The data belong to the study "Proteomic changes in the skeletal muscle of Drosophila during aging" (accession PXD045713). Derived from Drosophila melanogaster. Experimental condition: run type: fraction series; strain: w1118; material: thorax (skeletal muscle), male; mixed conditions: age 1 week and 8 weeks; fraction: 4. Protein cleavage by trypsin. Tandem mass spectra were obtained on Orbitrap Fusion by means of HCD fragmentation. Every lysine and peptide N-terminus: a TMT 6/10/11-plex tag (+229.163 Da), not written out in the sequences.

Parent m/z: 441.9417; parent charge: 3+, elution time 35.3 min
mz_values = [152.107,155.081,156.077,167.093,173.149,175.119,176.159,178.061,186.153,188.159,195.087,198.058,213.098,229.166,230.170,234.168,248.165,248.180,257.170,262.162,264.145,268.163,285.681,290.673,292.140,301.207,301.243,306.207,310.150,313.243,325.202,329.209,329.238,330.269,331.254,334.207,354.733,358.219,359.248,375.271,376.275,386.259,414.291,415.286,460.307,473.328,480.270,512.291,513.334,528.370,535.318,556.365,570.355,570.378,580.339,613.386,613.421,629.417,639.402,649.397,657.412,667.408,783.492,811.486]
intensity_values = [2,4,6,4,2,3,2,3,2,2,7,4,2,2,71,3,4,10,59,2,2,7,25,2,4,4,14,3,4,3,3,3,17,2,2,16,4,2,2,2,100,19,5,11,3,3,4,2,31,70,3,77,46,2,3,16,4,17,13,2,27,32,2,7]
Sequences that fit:
1) VGGLTPGHK (secure, 99%)
Mods: only the fixed ones; Chemical formula: C54[13C]8H104N14[15N]2O15; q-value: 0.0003; Protein: Bent, isoform F (bt, D1YSG0); Species: Drosophila melanogaster; Measured neutral mass: 1322.803 Da; Order not shown by the fragments: G3-L4
Fragment annotation: 155.081 (int. PG), 167.093 (int. GH-CO), 195.087 (int. GH), 230.170 (tag ion), 257.170 (y2++), 285.681 (y3++), 292.140 (int. PGH), 301.243 (a1+), 329.238 (b1+), 334.207 (y4++), 359.248 (y1-NH3+), 376.275 (y1+), 386.259 (b2+), 415.286 (a3+), 513.334 (y2+), 528.370 (a4+), 556.365 (b4+), 570.355 (y3+), 629.417 (a5+), 639.402 (b5-H2O+), 649.397 (y4-H2O+), 657.412 (b5+), 667.408 (y4+), 783.492 (a7+), 811.486 (b7+)